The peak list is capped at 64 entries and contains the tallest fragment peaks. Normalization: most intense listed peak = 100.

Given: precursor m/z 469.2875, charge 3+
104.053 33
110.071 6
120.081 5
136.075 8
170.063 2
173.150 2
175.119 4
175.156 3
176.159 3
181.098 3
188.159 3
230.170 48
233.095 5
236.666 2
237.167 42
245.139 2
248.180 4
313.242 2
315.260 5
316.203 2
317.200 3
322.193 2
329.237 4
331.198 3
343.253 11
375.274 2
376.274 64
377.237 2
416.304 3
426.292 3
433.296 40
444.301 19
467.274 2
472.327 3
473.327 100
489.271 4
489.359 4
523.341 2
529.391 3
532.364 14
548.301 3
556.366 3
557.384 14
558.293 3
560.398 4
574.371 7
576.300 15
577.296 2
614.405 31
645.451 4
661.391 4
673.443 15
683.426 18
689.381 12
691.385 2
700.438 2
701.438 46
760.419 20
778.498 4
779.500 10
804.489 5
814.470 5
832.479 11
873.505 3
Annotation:
376.274  y1 +K(+229.16)
473.327  y2 +P
237.167  y2^2
574.371  y3 +T
343.253  b1 +(+229.16)-L
444.301  b2 +T
557.384  b3 +L
614.405  b4 +G
701.438  b5 +S
832.479  b6 +M
556.366  y3-H2O
426.292  b2-H2O
683.426  b5-H2O
814.470  b6-H2O
315.260  a1
416.304  a2
529.391  a3
673.443  a5
233.095  int MT
104.053  imm M
230.170  whole tag
Ranked matches:
1) (+229.16)-LTLGSMTPK(+229.16) [0.99]
Modifications: a TMT 6/10/11-plex tag on the N-terminus and a TMT 6/10/11-plex tag on K9 | Formula: C57[13C]8H114N12[15N]2O17S | Calculated mass: 1404.8416 Da | Error: -0.7 ppm | Intensity explained: 68% | Bond coverage: 8 of 8 | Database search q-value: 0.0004 | Protein's organism: Gallus gallus

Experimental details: Organism(s): Gallus gallus. The sample: strain: specific-pathogen-free chicken; material: bursa of Fabricius; fraction: 5. The proteins underwent trypsin digestion. Peptides were fragmented with HCD and the spectra were recorded on Q Exactive Plus.